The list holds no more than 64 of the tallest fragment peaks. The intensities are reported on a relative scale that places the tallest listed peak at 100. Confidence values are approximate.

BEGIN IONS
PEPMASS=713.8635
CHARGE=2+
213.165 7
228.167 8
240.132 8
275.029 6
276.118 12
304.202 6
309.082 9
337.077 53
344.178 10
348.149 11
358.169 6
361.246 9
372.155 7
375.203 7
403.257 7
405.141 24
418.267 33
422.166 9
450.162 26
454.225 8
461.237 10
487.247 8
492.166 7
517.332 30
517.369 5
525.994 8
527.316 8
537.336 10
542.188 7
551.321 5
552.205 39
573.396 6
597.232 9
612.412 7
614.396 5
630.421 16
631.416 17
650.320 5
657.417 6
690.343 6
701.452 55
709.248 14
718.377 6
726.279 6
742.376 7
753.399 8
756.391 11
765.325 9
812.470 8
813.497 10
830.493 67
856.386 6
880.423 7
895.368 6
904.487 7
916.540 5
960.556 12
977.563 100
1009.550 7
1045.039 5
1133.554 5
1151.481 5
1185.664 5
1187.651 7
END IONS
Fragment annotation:
y(9)	977.563
y(8)	830.493
y(7)	701.452
b(3)	337.077
y(4)	418.267
y(5)	517.332
b(4)	450.162
y(6)	630.421
b(6)-NH3	709.248
int(LFEA)	461.237
y(3)	361.246
b(5)	597.232
a(4)	422.166
a(3)	309.082
y(6)-H2O	612.412
y(11)-NH3	1187.651
int(NLF)	375.203
b(6)	726.279
Call: C(triox)ANLFEALVGTLK
Confidence: 85%
Other possibilities: anything else (confidence 15%)
Modifications: trioxidation on C1; Calculated monoisotopic mass: 1425.7174 Da; Matched intensity: 54%; Bond coverage: 8 of 12; Protein match: Costars family protein ABRACL (Abracl, Q4KML4); Species: Mus musculus; Observed mass: 1425.712 Da; Residues whose order the peaks leave open: C1-N3, T11-K13

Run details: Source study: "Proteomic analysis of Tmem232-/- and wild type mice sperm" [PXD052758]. This one is from Mus musculus. The sample: material: sperm from caudal epididymis; time: 8 weeks old; multiplexed genotypes: Tmem232 knockout and wild type. The digest was prepared with trypsin. The mass spectrometer was timsTOF Pro. The software merged each recognised isotope cluster into one peak at charge 1.